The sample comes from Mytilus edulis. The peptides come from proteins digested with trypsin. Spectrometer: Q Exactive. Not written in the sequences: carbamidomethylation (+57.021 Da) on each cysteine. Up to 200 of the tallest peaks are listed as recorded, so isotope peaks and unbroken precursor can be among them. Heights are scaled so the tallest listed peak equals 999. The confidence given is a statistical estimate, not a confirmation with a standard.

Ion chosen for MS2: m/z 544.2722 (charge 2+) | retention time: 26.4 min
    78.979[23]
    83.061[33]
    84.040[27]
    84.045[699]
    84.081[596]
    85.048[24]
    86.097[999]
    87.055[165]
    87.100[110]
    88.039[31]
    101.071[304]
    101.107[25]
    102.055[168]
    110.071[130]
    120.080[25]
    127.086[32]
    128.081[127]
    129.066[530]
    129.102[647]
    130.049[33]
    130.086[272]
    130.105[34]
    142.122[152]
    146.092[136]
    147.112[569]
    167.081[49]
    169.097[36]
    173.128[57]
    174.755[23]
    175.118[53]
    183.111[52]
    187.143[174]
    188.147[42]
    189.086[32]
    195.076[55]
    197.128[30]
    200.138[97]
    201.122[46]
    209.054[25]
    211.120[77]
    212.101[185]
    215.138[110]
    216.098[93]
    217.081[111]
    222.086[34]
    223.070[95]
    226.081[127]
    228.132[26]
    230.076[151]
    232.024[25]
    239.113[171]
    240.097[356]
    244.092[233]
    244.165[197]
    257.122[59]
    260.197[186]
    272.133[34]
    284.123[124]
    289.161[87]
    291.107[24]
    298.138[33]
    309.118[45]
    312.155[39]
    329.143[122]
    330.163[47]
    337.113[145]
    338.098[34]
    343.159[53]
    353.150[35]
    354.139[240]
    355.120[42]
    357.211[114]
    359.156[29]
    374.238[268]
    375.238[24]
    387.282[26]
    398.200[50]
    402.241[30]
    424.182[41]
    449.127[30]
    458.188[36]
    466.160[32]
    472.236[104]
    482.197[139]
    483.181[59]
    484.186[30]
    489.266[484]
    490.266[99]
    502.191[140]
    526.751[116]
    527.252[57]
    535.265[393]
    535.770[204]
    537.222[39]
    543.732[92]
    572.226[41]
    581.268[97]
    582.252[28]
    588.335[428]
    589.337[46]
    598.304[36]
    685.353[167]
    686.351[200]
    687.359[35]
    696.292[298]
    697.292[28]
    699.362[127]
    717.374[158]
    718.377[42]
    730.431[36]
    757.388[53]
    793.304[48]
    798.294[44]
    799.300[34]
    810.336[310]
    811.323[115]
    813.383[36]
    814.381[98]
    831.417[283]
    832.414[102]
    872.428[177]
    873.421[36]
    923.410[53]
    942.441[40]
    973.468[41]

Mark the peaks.
147.112 (y1+); 260.197 (y2+); 374.238 (y3+); 489.266 (y4+); 588.335 (y5+); 717.374 (y6+); 831.417 (y7+); 257.122 (b2+); 129.102 (y1-H2O+); 130.086 (y1-NH3+); 357.211 (y3-NH3+); 472.236 (y4-NH3+); 699.362 (y6-H2O+); 942.441 (y8-NH3+); 239.113 (b2-H2O+); 240.097 (b2-NH3+); 354.139 (b3-NH3+); 482.197 (b4-H2O+); 483.181 (b4-NH3+); 581.268 (b5-H2O+); 582.252 (b5-NH3+); 696.292 (b6-H2O+); 810.336 (b7-H2O+); 811.323 (b7-NH3+); 923.410 (b8-H2O+); 101.071 (a1+); 535.265 (precursor-H2O++); 200.138 (internal NL-CO); 216.098 (internal NE-CO); 226.081 (internal NE-H2O); 228.132 (internal NL); 230.076 (internal DN); 244.092 (internal NE); 329.143 (internal VDN); 343.159 (internal NEV); 458.188 (internal NEVD); 84.045 (imm. E-H2O); 84.081 (imm. K-NH3); 86.097 (imm. L/I); 87.055 (imm. N); 88.039 (imm. D); 101.107 (imm. K); 102.055 (imm. E); 85.048 (imm. E-H2O isotope); 87.100 (imm. L/I isotope); 130.105 (y1-H2O+ isotope); 375.238 (y3+ isotope); 484.186 (b4-NH3+ isotope); 490.266 (y4+ isotope); 535.770 (precursor-H2O++ isotope); 589.337 (y5+ isotope); 697.292 (b6-H2O+ isotope); 718.377 (y6+ isotope); 832.414 (y7+ isotope)

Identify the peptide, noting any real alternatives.
QQNEVDNLK
Match confidence: 0.99
Competing matches: none in contention

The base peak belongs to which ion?
m/z 86.097, ion imm. L/I, the immonium ion of leucine or isoleucine.

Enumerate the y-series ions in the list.
y1, y2, y3, y4, y5, y6 and y7.